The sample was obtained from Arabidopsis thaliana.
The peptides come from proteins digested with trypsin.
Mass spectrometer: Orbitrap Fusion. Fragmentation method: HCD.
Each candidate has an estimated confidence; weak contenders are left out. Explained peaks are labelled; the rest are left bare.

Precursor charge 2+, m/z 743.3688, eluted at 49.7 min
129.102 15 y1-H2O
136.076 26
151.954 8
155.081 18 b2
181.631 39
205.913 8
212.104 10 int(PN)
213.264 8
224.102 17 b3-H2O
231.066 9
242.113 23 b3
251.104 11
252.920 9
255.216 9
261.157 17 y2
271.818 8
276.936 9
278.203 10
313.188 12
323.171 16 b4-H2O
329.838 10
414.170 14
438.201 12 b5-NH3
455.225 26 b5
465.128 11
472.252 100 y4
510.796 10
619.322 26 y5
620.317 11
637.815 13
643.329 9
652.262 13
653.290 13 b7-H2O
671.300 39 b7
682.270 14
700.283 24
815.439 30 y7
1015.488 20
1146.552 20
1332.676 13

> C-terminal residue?
K (lysine).

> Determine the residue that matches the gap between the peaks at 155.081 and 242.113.
That is a gap of 87.032, so it matches serine (S) (residue mass 87.032).

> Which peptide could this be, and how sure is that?
PGSVNTDPVFPNNK
Match probability: 99%